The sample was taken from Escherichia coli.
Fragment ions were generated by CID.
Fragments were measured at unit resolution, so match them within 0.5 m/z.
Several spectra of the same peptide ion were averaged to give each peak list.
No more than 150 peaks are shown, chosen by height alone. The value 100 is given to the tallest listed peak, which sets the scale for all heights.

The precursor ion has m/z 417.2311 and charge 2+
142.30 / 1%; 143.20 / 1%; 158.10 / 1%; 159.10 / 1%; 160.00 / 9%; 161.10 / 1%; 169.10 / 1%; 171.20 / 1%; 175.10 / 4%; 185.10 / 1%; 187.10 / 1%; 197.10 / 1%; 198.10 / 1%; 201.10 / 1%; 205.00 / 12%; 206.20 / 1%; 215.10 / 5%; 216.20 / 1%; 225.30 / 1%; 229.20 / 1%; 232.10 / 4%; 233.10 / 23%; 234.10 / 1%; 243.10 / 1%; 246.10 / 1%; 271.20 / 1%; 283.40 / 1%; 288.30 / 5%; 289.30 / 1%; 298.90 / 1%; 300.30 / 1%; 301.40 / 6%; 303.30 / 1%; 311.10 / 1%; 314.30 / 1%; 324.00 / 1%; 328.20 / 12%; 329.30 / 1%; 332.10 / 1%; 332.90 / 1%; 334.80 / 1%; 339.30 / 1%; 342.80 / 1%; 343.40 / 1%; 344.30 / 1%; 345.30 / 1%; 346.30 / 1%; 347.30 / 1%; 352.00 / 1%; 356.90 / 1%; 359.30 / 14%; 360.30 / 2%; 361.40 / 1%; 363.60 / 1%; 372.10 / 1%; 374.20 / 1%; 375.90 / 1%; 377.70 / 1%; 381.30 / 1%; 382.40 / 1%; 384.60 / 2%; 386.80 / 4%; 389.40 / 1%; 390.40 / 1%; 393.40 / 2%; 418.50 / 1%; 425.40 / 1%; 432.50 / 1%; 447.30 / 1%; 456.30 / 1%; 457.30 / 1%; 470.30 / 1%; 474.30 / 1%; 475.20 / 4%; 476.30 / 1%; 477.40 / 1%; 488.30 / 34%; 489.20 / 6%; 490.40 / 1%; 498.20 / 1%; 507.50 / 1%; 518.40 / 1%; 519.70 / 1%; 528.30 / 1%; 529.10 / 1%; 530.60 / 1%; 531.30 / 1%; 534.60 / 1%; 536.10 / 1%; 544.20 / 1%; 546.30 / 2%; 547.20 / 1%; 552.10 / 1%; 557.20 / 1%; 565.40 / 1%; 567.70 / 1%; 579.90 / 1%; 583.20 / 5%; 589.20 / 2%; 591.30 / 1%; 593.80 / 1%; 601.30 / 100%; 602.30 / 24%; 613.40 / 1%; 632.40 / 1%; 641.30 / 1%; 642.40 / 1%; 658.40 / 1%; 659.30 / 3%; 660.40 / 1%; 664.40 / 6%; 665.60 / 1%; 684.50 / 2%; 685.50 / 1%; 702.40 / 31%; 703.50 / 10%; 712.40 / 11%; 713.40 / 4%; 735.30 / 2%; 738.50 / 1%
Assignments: 175.10 is y1 | 205.00 is a2 | 215.10 is b2-H2O | 233.10 is b2 | 288.30 is y2 | 301.40 is y5²⁺ | 328.20 is b3-H2O | 359.30 is y3 | 360.30 is y3 M+1 | 475.20 is b4 | 476.30 is b4 M+1 | 488.30 is y4 | 489.20 is y4 M+1 | 601.30 is y5 | 602.30 is y5 M+1 | 659.30 is b6 | 660.40 is b6 M+1 | 684.50 is y6-H2O | 685.50 is y6-H2O M+1 | 702.40 is y6 | 703.50 is y6 M+1
Proposed sequence: MTLEAIR (almost certain)
Species: Escherichia coli
Stretches of unproven order: none